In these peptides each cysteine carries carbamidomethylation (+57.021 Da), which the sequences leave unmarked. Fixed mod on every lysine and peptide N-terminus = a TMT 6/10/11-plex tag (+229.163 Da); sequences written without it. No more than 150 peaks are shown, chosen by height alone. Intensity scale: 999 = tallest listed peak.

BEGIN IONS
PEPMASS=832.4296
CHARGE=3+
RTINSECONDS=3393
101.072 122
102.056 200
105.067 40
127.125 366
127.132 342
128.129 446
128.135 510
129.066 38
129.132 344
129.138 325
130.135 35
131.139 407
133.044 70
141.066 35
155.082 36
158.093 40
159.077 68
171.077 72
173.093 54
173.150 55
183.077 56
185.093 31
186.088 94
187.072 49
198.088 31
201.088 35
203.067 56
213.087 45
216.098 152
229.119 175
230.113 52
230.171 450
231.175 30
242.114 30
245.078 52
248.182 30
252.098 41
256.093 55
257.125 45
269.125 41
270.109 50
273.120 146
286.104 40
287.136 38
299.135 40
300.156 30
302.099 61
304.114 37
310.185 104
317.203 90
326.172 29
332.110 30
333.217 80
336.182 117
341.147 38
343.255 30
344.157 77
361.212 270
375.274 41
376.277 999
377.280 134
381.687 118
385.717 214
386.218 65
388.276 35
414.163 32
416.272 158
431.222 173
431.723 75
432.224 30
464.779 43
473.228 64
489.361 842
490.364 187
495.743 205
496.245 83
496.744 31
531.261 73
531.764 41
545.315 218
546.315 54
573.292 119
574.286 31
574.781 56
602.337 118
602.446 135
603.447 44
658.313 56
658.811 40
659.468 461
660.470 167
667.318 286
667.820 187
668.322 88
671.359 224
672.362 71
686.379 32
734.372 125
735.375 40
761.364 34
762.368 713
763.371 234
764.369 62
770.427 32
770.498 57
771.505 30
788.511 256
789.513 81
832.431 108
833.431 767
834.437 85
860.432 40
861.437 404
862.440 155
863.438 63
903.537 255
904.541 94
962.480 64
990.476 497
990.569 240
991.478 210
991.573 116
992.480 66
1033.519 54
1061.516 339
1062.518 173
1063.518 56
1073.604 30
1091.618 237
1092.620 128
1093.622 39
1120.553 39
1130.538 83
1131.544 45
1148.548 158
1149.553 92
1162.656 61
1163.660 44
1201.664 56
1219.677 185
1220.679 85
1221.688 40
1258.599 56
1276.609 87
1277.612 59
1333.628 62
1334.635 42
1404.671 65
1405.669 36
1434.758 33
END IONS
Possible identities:
  SVEGCVEASQGATSDEGLLK [99%]
Mods: only the fixed ones; Molecular formula: C98[13C]8H177N25[15N]2O39S; Theoretical neutral mass: 2494.2627 Da; Precursor mass error: +1.7 ppm; Intensity explained: 77%; Cleavages seen: 19 of 19; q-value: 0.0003; Protein's organism: Oreochromis niloticus; Observed mass: 2494.267 Da; Order not fixed by the main ion series: none
Peak assignments:
- Q immonium, 101.072
- E immonium, 102.056
- tag reporter, 127.125
- tag reporter, 127.132
- tag reporter, 128.129
- tag reporter, 128.135
- internal GA, 129.066
- tag reporter, 129.132
- tag reporter, 129.138
- tag reporter, 130.135
- tag reporter, 131.139
- C(cam) immonium, 133.044
- internal AS-H2O, 141.066
- internal AT-H2O, 155.082
- internal QG-CO, 158.093
- internal AS, 159.077
- internal AT, 173.093
- internal EA-H2O, 183.077
- internal QG, 186.088
- internal EG, 187.072
- internal SQ-H2O, 198.088
- internal EA, 201.088
- internal SD, 203.067
- internal SQ, 216.098
- internal VE, 229.119
- internal GAT, 230.113
- tag ion, 230.171
- tag ion 13C, 231.175
- internal DE, 245.078
- internal QGA, 257.125
- internal ASQ-H2O, 269.125
- internal SQG, 273.120
- internal TSD-H2O, 286.104
- internal ASQ, 287.136
- internal VEA, 300.156
- internal DEG, 302.099
- internal TSD, 304.114
- b1, 317.203
- internal SDE, 332.110
- internal ASQG, 344.157
- y1, 376.277
- y1 13C, 377.280
- a2, 388.276
- b2, 416.272
- y2, 489.361
- y2 13C, 490.364
- b3, 545.315
- b3 13C, 546.315
- b4, 602.337
- y3, 602.446
- y3 13C, 603.447
- y4, 659.468
- y4 13C, 660.470
- a5, 734.372
- a5 13C, 735.375
- b5, 762.368
- b5 13C, 763.371
- b5 13C2, 764.369
- y5-H2O, 770.498
- y5-H2O 13C, 771.505
- y5, 788.511
- y5 13C, 789.513
- p+++, 832.431
- b6, 861.437
- b6 13C, 862.440
- b6 13C2, 863.438
- y6, 903.537
- y6 13C, 904.541
- a7, 962.480
- b7, 990.476
- y7, 990.569
- b7 13C, 991.478
- y7 13C, 991.573
- b7 13C2, 992.480
- a8, 1033.519
- b8, 1061.516
- b8 13C, 1062.518
- b8 13C2, 1063.518
- y8-H2O, 1073.604
- y8, 1091.618
- y8 13C, 1092.620
- y8 13C2, 1093.622
- a9, 1120.553
- b9-H2O, 1130.538
- b9-H2O 13C, 1131.544
- b9, 1148.548
- b9 13C, 1149.553
- y9, 1162.656
- y9 13C, 1163.660
- y10-H2O, 1201.664
- y10, 1219.677
- y10 13C, 1220.679
- y10 13C2, 1221.688
- b10-H2O, 1258.599
- b10, 1276.609
- b10 13C, 1277.612
- b11, 1333.628
- b11 13C, 1334.635
- b12, 1404.671
- b12 13C, 1405.669
- y12, 1434.758

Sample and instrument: Source species: Oreochromis niloticus niloticus. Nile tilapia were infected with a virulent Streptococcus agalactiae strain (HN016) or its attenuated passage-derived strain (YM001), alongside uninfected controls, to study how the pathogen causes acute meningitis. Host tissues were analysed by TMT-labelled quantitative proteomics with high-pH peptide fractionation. Enzymatic digestion was performed using trypsin. Fragmentation was carried out by HCD, with Q Exactive as the instrument.